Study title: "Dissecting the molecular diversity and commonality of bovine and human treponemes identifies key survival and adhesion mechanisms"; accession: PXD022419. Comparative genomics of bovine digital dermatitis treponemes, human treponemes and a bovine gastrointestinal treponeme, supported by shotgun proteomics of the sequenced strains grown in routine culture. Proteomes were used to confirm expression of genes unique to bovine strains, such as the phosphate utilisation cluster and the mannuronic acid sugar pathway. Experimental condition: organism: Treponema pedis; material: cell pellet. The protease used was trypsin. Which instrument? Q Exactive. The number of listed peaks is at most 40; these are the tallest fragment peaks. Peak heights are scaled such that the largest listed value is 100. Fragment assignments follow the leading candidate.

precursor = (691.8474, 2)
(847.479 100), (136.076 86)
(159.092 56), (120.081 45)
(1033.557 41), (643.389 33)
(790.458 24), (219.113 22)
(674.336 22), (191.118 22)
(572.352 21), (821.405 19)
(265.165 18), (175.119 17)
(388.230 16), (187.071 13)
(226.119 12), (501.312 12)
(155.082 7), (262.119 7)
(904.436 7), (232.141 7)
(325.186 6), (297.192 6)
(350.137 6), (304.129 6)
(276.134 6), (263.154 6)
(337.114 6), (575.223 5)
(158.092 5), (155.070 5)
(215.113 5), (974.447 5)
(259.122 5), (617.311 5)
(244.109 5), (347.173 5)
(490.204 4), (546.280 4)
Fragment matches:
m/z 175.119: y1 +R
m/z 232.141: y2 +G
m/z 388.230: y4 +GV
m/z 501.312: y5 +L
m/z 572.352: y6 +A
m/z 643.389: y7 +A
m/z 790.458: y8 +F
m/z 847.479: y9 +G
m/z 1033.557: y10 +W
m/z 187.071: b2 +EG
m/z 350.137: b3 +Y
m/z 158.092: y1-NH3
m/z 215.113: y2-NH3
m/z 575.223: b5-H2O
m/z 191.118: int. FA-CO
m/z 219.113: int. FA
m/z 244.109: int. WG
m/z 276.134: int. GFA
m/z 347.173: int. GFAA
m/z 120.081: Imm-F
m/z 136.076: Imm-Y
m/z 159.092: Imm-W
Best match: EGYWGFAALGVGR
Assignment confidence: near certain
Elemental formula: C65H91N17O17
Monoisotopic mass: 1381.6779 Da
Matched intensity: 79%
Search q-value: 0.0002
Protein: DUF4198 domain-containing protein (TPE_0382, S5ZY15)
Residues: 238-250
Precursor neutral mass: 1381.680 Da
Order not fixed by the main ion series: E1-G2, G10-V11